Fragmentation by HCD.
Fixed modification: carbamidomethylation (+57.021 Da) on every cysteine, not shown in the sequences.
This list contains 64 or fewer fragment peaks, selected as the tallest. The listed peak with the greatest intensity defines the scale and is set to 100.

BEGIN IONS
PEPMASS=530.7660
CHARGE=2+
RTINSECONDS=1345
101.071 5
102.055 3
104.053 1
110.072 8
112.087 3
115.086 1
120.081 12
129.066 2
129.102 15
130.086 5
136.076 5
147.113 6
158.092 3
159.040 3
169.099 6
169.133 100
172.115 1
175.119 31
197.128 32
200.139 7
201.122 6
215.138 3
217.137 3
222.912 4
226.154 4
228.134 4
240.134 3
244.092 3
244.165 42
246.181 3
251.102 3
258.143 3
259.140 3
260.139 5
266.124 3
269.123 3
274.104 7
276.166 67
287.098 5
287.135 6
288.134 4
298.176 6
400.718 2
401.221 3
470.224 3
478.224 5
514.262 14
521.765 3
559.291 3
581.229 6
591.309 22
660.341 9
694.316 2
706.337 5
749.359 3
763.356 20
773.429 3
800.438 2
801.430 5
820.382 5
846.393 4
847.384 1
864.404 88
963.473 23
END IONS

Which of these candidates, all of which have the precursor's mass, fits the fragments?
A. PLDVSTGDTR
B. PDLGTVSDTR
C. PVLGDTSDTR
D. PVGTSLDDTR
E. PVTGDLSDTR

E, PVTGDLSDTR. The number of matched b and y ions is 3 for A, 4 for B, 6 for C, 6 for D and 11 for E.

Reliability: almost certain, 99%
Matched peaks: 169.133 is a2; 864.404 is y8; 276.166 is y2; 197.128 is b2; 175.119 is y1; 963.473 is y9; 591.309 is y5; 763.356 is y7; 274.104 is int(TGD); 298.176 is b3; 201.122 is int(VT); 706.337 is y6; 478.224 is y4; 846.393 is y8-H2O; 158.092 is y1-NH3; 240.134 is int(VTG-H2O); 259.140 is y2-NH3; 112.087 is imm(R-NH3); 521.765 is p-H2O(2+); 470.224 is b5; 258.143 is int(VTG); 847.384 is y8-NH3